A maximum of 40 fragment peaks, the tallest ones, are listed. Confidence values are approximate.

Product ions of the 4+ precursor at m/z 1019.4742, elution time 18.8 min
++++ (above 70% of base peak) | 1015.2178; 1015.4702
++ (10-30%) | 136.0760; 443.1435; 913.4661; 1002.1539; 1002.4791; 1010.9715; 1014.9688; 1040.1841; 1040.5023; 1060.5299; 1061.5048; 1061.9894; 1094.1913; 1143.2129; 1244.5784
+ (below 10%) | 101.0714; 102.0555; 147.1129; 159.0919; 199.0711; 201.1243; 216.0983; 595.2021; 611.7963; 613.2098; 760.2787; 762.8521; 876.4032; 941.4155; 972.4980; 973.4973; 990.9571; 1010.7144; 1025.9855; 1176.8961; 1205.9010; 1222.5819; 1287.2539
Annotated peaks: 147.1129 -> y1, 972.4980 -> y7, 1222.5819 -> y9, 611.7963 -> y9^2, 876.4032 -> y13^2, 1025.9855 -> y16^2, 1061.5048 -> y17^2, 1002.1539 -> y24^3, 1094.1913 -> y26^3, 1143.2129 -> y27^3, 1176.8961 -> y28^3, 1205.9010 -> y29^3, 1287.2539 -> y31^3, 216.0983 -> b2, 199.0711 -> b2-NH3, 443.1435 -> b4-NH3, 101.0714 -> a1, 1014.9688 -> parent-H2O^4, 1015.2178 -> parent-NH3^4, 102.0555 -> imm E, 136.0760 -> imm Y, 159.0919 -> imm W, 973.4973 -> y7 M+1, 1015.4702 -> parent-NH3^4 M+1
Match: QSEDSTFYLGERTYYIAAVEVEWDYSPQREWEK
Confidence: probable
Formula: C185H260N44O61
Monoisotopic mass: 4073.8596 Da
Error: +2.0 ppm
Intensity explained: 69%
Backbone bonds with an ion: 12 of 32
Protein: Ceruloplasmin (CP, P00450)
Neutral mass: 4073.868 Da

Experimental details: Species of origin: Homo sapiens. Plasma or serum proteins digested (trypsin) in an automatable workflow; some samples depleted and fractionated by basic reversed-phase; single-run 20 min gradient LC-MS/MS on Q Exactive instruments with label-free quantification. Digestion enzyme: trypsin. The fragments were produced by HCD.